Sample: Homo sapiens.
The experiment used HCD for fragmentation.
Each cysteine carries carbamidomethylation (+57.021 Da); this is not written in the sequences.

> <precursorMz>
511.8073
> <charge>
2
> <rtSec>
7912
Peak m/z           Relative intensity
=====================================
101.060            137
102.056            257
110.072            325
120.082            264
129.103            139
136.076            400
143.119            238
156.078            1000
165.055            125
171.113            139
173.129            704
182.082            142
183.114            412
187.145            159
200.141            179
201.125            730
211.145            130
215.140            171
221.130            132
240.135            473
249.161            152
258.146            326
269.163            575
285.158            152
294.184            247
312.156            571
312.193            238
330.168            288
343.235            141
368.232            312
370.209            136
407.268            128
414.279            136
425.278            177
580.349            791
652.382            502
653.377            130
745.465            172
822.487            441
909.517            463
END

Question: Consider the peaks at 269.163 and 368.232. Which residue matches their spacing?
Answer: The step is 99.069; valine (V) has residue mass 99.068 and matches it.

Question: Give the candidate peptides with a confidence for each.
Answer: LSGLANVVLH
Confidence: confident

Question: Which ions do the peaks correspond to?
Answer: immonium H = 110.072 | internal GL-CO = 143.119 | y1 = 156.078 | internal GL = 171.113 | a2 = 173.129 | b2-H2O = 183.114 | b2 = 201.125 | b3-H2O = 240.135 | b3 = 258.146 | y2 = 269.163 | internal ANV = 285.158 | y3 = 368.232 | y6 = 652.382 | y8 = 822.487 | y9 = 909.517

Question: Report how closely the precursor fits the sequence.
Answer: Error in ppm: +7.8 (calculated m/z 511.8033).

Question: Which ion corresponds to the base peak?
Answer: m/z 156.078 is assigned as y1, that is, the last residue (H), charge 1+.

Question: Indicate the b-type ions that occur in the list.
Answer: b2 and b3.

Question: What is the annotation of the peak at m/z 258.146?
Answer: m/z 258.146 is due to b3, that is, the first 3 residues (LSG), charge 1+.